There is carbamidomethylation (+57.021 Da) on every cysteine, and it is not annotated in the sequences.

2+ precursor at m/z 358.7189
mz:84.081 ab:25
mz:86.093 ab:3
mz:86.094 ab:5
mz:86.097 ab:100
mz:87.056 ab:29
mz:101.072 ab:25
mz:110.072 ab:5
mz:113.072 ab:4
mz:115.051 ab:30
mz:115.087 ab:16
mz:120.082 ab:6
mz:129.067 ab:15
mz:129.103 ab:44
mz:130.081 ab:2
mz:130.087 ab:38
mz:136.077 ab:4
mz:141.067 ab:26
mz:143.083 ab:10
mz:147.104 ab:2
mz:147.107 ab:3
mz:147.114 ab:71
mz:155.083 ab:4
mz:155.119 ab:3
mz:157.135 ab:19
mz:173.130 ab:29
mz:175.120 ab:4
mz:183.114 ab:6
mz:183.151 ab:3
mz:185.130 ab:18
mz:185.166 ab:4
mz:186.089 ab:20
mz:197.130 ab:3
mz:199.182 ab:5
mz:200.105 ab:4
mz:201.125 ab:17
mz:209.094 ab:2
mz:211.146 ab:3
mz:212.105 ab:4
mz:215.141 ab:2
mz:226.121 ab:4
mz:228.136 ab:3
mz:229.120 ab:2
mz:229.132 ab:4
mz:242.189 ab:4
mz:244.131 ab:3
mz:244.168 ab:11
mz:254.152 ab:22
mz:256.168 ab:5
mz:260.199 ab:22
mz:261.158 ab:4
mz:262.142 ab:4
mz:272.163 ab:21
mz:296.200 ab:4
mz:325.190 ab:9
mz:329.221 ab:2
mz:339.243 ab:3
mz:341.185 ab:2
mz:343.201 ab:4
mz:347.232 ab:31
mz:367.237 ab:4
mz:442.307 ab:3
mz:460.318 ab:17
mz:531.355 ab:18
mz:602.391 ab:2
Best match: GGAALSIK
Confidence in the match: near certain, 99%
Share of listed intensity explained: 81%
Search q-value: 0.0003
Protein match: Signal recognition particle protein (ffh, D5RDD1)
Protein's organism: Fusobacterium nucleatum
Order not fixed by the main ion series: none
What each peak is: 84.081 -> K-NH3 immonium | 86.097 -> L/I immonium | 87.056 -> a2 | 101.072 -> internal GA-CO | 115.051 -> b2 | 115.087 -> internal AA-CO | 129.067 -> internal GA | 129.103 -> y1-H2O | 130.087 -> y1-NH3 | 143.083 -> internal AA | 147.114 -> y1 | 157.135 -> internal AL-CO | 173.130 -> internal LS-CO | 183.114 -> internal LS-H2O | 185.130 -> internal AL | 186.089 -> b3 | 200.105 -> internal GAA | 201.125 -> internal LS | 242.189 -> y2-H2O | 254.152 -> internal ALS-H2O | 256.168 -> internal AAL | 260.199 -> y2 | 272.163 -> internal ALS | 329.221 -> y3-H2O | 343.201 -> internal AALS | 347.232 -> y3 | 442.307 -> y4-H2O | 460.318 -> y4 | 531.355 -> y5 | 602.391 -> y6

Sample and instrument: The material is from Fusobacterium nucleatum subsp. nucleatum ATCC 23726. Sample conditions: strain: ATCC 23726; material: cells; genome: NZ_CP028109.1. Peptides were generated by digestion with trypsin. Setup: Orbitrap Fusion, HCD.